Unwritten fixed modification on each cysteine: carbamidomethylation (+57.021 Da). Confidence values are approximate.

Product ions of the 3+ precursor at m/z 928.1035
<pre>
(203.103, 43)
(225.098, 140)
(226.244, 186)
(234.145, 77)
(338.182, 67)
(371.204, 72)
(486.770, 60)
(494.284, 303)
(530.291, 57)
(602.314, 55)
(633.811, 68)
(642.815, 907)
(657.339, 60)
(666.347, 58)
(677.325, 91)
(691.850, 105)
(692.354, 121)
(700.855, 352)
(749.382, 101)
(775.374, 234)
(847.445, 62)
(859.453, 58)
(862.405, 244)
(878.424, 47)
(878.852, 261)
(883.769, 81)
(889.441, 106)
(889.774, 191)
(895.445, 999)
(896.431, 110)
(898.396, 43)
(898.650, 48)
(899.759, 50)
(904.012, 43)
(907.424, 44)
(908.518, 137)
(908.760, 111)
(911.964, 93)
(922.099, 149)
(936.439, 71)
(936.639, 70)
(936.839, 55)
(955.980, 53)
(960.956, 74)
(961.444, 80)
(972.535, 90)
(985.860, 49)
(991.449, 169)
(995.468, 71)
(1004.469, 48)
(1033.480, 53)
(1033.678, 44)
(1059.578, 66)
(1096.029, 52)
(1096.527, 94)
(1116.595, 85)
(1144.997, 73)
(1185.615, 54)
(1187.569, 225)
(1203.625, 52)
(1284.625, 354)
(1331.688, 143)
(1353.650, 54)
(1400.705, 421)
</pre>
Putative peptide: SHLRPPGNISGSQS(+79.97)PPVESPGSYHSK
Est. probability: 99%
Calculated monoisotopic mass: 2781.2872 Da; Matched intensity: 75%; Cleavages seen: 16 of 25; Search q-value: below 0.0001; Observed mass: 2781.289 Da
Fragment matches: y2+ at 234.145; y3+ at 371.204; y7+ at 775.374; y8+ at 862.405; y9+ at 991.449; y11+ at 1187.569; y12+ at 1284.625; y12++ at 642.815; b2+ at 225.098; b3+ at 338.182; b4+ at 494.284; b8+ at 859.453; b9+ at 972.535; b9++ at 486.770; b10+ at 1059.578; b10++ at 530.291; b11+ at 1116.595; b12+ at 1203.625; b12++ at 602.314; b13+ at 1331.688; b13++ at 666.347; b17++ at 896.431; b18++ at 960.956; b19++ at 1004.469; y12-H2O++ at 633.811; y13-H3PO4+ at 1353.650; y13-H3PO4++ at 677.325; y22-H3PO4++ at 1096.029; b12-H2O+ at 1185.615; b13-H2O++ at 657.339; b14-H3PO4+ at 1400.705; b14-H3PO4++ at 700.855; b15-H3PO4++ at 749.382; b17-H3PO4++ at 847.445; b18-H3PO4++ at 911.964; b19-H2O++ at 995.468; parent-H3PO4+++ at 895.445; parent-H2O+++ at 922.099; y22-H3PO4++ M+1 at 1096.527

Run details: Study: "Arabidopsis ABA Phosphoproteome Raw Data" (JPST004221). Biological source: Arabidopsis thaliana. Phosphopeptides enriched by HAMMOC (hydroxy acid-modified metal oxide chromatography); label-free quantification by data-dependent acquisition on a Q Exactive. Sample conditions: strain: Col-0; genotype: wild type; material: shoot; treatment: abscisic acid (ABA); dose: 50 µM; time: 90 min; extract: phosphopeptide enrichment (HAMMOC). Proteins were cut into peptides with trypsin. MS/MS on Q Exactive, fragmentation by HCD.